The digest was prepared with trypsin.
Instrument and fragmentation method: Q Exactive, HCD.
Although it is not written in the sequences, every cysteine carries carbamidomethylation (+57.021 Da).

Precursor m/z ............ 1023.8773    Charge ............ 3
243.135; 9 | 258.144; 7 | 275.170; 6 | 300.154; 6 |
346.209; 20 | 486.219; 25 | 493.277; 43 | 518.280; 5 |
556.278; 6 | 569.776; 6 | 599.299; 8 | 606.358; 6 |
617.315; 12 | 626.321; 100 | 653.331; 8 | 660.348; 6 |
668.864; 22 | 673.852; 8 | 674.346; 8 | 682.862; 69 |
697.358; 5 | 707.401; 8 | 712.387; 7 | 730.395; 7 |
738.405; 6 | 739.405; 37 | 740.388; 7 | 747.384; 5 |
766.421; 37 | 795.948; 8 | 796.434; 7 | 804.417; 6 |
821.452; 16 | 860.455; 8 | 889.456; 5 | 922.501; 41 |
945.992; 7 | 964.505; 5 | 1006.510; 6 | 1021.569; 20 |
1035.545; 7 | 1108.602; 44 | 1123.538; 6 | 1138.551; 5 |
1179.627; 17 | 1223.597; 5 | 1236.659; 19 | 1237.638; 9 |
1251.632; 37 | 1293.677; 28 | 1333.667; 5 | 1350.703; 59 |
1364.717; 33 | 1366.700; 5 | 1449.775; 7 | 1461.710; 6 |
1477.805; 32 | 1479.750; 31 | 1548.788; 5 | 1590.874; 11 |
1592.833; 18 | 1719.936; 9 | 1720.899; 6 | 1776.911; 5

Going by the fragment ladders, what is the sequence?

The precursor has m/z 1023.8773 and charge 3+, which gives a neutral mass of 3068.610 Da.

y series, reading in from the C-terminus, initial value water plus a proton (19.018):
y2 275.170: +256.152 = a gap (could be K + Q, in either order)
y3 346.209: +71.039 = A
y4 493.277: +147.068 = F
y5 606.358: +113.081 = L/I
y6 707.401: +101.043 = T
y7 821.452: +114.051 = N
y8 922.501: +101.049 = T
y9 1021.569: +99.068 = V
y10 1108.602: +87.033 = S
y11 1179.627: +71.025 = A
y12 1236.659: +57.032 = G
y13 1293.677: +57.018 = G
y14 1350.703: +57.026 = G
y15 1479.750: +129.047 = E
y16 1592.833: +113.083 = L/I
Mass difference, last y ion to MH+: 1476.78 = a stretch that the mass alone does not identify

b ions, from the N-terminus, starting at a proton (1.007):
b ion 556.278: +555.271 = a stretch that the mass alone does not identify
b ion 653.331: +97.053 = P
b ion 766.421: +113.090 = L/I
b ion 964.505: +198.084 = a gap (could be P + T, in either order)
b ion 1035.545: +71.040 = A
b ion 1251.632: +216.087 = a gap (could be D + T, or E + S, in either order)
b ion 1364.717: +113.085 = L/I
b ion 1477.805: +113.088 = L/I
b ion 1590.874: +113.069 = L/I
b ion 1719.936: +129.062 = E

Partial sequence: (555.271 Da)PL(198.084 Da)A(216.087 Da)LLLEGGGASVTNTLFA(256.152 Da). Any L could be I.

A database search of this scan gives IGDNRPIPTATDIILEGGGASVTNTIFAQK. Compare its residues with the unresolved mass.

555.271: IGDNR, 555.277 by calculation
198.084: PT, 198.100 by calculation
216.087: TD, 216.075 by calculation
256.152: QK, 256.154 by calculation
Total: 3068.614 Da calculated, 3068.610 Da from the precursor.

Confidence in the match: 99%
Labelled peaks:
y2	275.170
y3	346.209
y4	493.277
y5	606.358
y6	707.401
y7	821.452
y8	922.501
y9	1021.569
y10	1108.602
y11	1179.627
y12	1236.659
y13	1293.677
y14	1350.703
y15	1479.750
y15++	740.388
y16	1592.833
b5	556.278
b6	653.331
b7	766.421
b9	964.505
b10	1035.545
b10++	518.280
b12	1251.632
b12++	626.321
b13	1364.717
b13++	682.862
b14	1477.805
b14++	739.405
b15	1590.874
b15++	795.948
b16	1719.936
b16++	860.455
b19++	945.992
y7-NH3	804.417
y14-NH3	1333.667
y15-H2O	1461.710
b12-H2O++	617.315
b13-H2O++	673.852
b13-NH3++	674.346
b14-H2O++	730.395
a3	258.144
internal LE	243.135
internal LEG	300.154
internal PTATD	486.219
internal PTATDI	599.299